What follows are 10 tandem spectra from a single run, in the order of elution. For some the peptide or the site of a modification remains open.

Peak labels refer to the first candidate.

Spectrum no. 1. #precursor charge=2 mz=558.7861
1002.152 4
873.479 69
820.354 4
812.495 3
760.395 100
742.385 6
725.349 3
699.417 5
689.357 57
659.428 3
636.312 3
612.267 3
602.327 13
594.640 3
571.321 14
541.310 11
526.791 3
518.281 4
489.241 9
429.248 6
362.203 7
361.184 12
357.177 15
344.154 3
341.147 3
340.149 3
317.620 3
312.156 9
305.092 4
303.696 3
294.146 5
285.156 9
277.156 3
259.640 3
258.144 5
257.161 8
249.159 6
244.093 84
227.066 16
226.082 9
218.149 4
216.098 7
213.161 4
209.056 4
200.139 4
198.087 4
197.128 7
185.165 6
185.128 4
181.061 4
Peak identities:
y3 361.184
y4 489.241
y5 602.327
y6 689.357
y7 760.395
y8 873.479
b2 244.093
b3 357.177
y3-NH3 344.154
y7-H2O 742.385
b2-H2O 226.082
b2-NH3 227.066
b3-NH3 340.149
a2 216.098
int(LA) 185.128
Possible identities:
#1 DQLASLQGER | 99%
Protein match: Phenylacetate-coenzyme A ligase (paaK, Q8KG56); Taxon: Chlorobaculum tepidum

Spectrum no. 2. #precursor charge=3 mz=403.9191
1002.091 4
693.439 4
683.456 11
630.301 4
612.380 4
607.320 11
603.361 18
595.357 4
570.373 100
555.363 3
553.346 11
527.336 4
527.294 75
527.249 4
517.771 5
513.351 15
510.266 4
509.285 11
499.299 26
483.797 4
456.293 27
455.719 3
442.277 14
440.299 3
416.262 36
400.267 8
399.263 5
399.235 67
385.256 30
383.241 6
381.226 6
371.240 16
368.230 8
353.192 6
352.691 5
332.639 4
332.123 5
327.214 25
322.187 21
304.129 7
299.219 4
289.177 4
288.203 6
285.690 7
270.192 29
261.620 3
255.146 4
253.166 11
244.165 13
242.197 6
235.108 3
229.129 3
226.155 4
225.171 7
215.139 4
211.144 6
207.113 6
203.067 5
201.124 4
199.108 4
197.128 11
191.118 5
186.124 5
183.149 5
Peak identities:
y2 244.165
y3 400.267
y4 513.351
y5 570.373
y5^2+ 285.690
y6 683.456
b2 270.192
b3 399.235
b4 527.294
b8^2+ 483.797
y2-H2O 226.155
y3-NH3 383.241
y5-NH3 553.346
b2-NH3 253.166
b3-H2O 381.226
b3-H2O^2+ 191.118
b4-H2O 509.285
b4-NH3 510.266
b4-H2O^2+ 255.146
a2 242.197
a3 371.240
a4 499.299
int(GLR) 327.214
int(IGLR) 440.299
Possible identities:
#1 RLEQIGLRPK | 99%
Protein match: Phenylalanine--tRNA ligase beta subunit (pheT, Q8KEF9); Taxon: Chlorobaculum tepidum

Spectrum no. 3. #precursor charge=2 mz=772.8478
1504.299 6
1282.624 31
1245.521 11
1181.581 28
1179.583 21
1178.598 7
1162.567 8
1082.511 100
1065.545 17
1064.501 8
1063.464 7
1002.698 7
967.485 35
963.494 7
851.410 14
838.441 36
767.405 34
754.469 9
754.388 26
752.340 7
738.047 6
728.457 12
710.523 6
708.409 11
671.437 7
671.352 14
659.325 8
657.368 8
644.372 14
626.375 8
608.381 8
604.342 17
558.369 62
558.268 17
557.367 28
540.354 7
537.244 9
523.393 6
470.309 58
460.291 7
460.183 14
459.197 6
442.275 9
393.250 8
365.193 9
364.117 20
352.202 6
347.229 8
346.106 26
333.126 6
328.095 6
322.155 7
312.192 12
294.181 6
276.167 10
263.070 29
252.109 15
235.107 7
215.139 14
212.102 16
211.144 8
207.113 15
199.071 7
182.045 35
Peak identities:
y2 276.167
y5 604.342
y6 767.405
y7 838.441
y8 967.485
y9 1082.511
y10 1181.581
y11 1282.624
b2 263.070
b3 364.117
y9-H2O 1064.501
b2-CH4SO 199.071
b3-H2O 346.106
Possible identities:
#1 DM(+15.99)TVDEAYTQVTR | 99%
Protein match: Phospholipase C/D domain-containing protein (CT0571, Q8KEW1); Taxon: Chlorobaculum tepidum

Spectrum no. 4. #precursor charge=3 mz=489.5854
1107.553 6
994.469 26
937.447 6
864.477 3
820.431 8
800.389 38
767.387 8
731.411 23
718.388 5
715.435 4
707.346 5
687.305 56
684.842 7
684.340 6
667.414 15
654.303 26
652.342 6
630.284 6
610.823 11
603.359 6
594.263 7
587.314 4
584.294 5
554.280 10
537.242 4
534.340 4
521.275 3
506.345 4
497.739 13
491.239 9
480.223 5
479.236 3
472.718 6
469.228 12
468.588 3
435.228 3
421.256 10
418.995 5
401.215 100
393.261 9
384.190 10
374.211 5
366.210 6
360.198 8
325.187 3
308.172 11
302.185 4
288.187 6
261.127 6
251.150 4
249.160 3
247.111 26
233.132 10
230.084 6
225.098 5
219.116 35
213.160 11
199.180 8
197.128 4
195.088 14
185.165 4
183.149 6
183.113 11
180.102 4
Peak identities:
y3 401.215
y5 630.284
y6 687.305
y7 800.389
y8 937.447
y8^2+ 469.228
y9 994.469
y9^2+ 497.739
y10 1107.553
y10^2+ 554.280
y11^2+ 610.823
y12^2+ 684.340
b2 247.111
b3 360.198
y3-NH3 384.190
y12-CH4SO^2+ 652.342
b2-CH4SO 183.113
b6-CH4SO 603.359
a2 219.116
int(GH) 195.088
int(M(+15.99)L-CO) 233.132
int(HL) 251.150
int(M(+15.99)L) 261.127
int(IGH) 308.172
int(M(+15.99)LI) 374.211
int(LIGH) 421.256
y12^2+ isotope 684.842
Possible identities:
#1 VM(+15.99)LIGHLGNDPER | 99%
Protein match: Single-stranded DNA-binding protein 1 (ssb1, Q8KB47); Taxon: Chlorobaculum tepidum

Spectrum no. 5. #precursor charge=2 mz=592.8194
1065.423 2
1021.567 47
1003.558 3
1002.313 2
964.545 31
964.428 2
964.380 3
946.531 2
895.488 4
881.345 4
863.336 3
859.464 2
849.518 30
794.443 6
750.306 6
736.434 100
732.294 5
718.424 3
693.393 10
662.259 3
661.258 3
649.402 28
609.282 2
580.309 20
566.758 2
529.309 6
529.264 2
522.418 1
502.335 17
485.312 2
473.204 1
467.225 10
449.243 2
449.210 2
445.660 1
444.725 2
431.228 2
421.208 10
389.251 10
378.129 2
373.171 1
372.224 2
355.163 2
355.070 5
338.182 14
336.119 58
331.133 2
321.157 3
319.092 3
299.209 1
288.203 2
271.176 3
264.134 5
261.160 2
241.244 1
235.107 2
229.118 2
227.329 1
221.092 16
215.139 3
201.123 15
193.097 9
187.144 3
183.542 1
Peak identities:
y2 288.203
y3 389.251
y4 502.335
y5 649.402
y6 736.434
y7 849.518
y8 964.545
y9 1021.567
b2 221.092
b3 336.119
y2-NH3 271.176
y3-NH3 372.224
y4-NH3 485.312
y6-H2O 718.424
y8-H2O 946.531
y9-H2O 1003.558
a2 193.097
int(LT-CO) 187.144
int(IS) 201.123
int(LT) 215.139
int(DI) 229.118
int(SF) 235.107
int(FL) 261.160
int(GDIS) 373.171
Possible identities:
#1 YGDISFLTLR | 99%
Protein match: Peptidase, M16 family (CT1548, Q8KC77); Taxon: Chlorobaculum tepidum
Probable co-eluting peptide: EDYRDAMTTLLEYR [z=3] - y2 338.182, y3 467.225, y4 580.309, y5 693.393, b6 750.306, y6 794.443, b7 881.345, y7 895.488

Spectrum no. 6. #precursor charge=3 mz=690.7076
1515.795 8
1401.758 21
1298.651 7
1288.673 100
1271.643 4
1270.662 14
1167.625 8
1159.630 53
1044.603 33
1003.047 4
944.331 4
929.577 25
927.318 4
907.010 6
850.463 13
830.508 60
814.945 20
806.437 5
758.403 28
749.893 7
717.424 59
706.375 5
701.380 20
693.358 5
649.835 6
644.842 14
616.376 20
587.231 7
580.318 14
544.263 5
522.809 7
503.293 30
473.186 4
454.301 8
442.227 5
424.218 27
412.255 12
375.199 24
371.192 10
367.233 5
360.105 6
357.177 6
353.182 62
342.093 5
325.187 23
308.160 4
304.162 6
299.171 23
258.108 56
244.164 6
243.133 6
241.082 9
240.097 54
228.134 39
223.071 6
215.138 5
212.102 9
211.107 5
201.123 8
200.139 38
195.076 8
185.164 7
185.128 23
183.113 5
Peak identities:
y2 304.162
y3 375.199
y4 503.293
y5 616.376
y6 717.424
y7 830.508
y8 929.577
y9 1044.603
y9^2+ 522.809
y10 1159.630
y10^2+ 580.318
y11 1288.673
y11^2+ 644.842
y12 1401.758
y12^2+ 701.380
y13 1515.795
y13^2+ 758.403
y14^2+ 814.945
y15^2+ 850.463
y16^2+ 907.010
b2 258.108
b3 371.192
b4 442.227
y11-H2O 1270.662
y11-NH3 1271.643
y13-NH3^2+ 749.893
y14-NH3^2+ 806.437
b2-H2O 240.097
b2-NH3 241.082
b3-H2O 353.182
b4-H2O 424.218
int(IA) 185.128
int(KA) 200.139
int(LT) 215.138
int(LN) 228.134
int(IE) 243.133
int(ALN) 299.171
int(EDD-H2O) 342.093
int(NIE) 357.177
int(EDD) 360.105
int(IALN) 412.255
int(IEDD) 473.186
Possible identities:
#1 EQIALNIEDDVLTIKAER | 99%
Protein match: Heat shock protein, HSP20 family (CT0644, Q8KEP2); Taxon: Chlorobaculum tepidum

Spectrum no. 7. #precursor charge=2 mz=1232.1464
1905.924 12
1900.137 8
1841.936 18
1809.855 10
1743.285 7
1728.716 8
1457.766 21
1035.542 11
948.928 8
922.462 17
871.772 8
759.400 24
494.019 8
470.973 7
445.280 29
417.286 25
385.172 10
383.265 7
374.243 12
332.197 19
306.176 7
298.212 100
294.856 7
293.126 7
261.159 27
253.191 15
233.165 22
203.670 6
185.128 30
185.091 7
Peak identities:
y7 759.400
y8 922.462
y9 1035.542
y17 1905.924
b2 185.128
b3 298.212
b4 445.280
y13-CH4SO 1457.766
y17-CH4SO 1841.936
a4 417.286
int(PS) 185.091
int(LF-CO) 233.165
int(LF) 261.159
int(LLF) 374.243
int(PSEA) 385.172
Possible identities:
#1 ALLFIPSEAPM(+15.99)ELLYNQGALEK | 90%
Protein match: Chaperone protein HtpG (htpG, Q8KE61); Taxon: Chlorobaculum tepidum

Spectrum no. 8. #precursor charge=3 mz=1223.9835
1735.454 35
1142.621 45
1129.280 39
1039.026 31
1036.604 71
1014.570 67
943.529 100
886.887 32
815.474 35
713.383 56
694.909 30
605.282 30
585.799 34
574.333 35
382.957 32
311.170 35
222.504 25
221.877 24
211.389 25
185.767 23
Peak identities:
y5 574.333
y8 815.474
y10 943.529
y11 1014.570
y12 1142.621
b6 713.383
b9 1036.604
Possible identities:
#1 KENLDIPIIPAGGIFTGTDAVEYLQAGAAAVQVATR | 60%

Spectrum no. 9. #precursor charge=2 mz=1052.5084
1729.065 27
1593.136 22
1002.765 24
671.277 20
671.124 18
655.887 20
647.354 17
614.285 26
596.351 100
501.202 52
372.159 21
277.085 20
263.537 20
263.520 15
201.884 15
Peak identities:
y5 596.351
b3 372.159
b4 501.202
b5 614.285
int(M(+15.99)E) 277.085
Possible identities:
#1 (-17.03)-QIM(+15.99)ELMDAVDSYIPQPVR | 60%

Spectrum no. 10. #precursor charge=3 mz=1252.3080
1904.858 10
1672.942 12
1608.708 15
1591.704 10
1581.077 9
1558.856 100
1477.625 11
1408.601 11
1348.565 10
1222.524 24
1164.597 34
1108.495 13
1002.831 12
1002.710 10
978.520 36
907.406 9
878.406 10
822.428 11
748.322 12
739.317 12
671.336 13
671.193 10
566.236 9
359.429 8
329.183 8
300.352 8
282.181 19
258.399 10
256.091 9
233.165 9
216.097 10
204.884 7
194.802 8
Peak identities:
y7 822.428
y9 978.520
y10 1164.597
y14 1558.856
b10 1222.524
b11 1408.601
b12^2+ 748.322
b13 1608.708
b14^2+ 878.406
b3-H2O 256.091
b12-H2O 1477.625
b12-H2O^2+ 739.317
b13-NH3 1591.704
int(GSA) 216.097
int(AIP) 282.181
int(LGSA) 329.183
Possible identities:
#1 DSAAWRSFWDWSIFLGSAIPALLWGVAMANFIR | 90%
Protein match: Cytochrome d ubiquinol oxidase, subunit II (cydB, Q8KBG8); Taxon: Chlorobaculum tepidum

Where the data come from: Sample from Chlorobaculum tepidum TLS. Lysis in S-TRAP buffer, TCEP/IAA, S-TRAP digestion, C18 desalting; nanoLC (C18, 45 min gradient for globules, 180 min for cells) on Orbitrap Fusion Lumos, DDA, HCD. Experimental condition: material: whole cell lysate; time: 40 hours post incubation. Proteins were subjected to digestion with trypsin. Fragmentation method: HCD.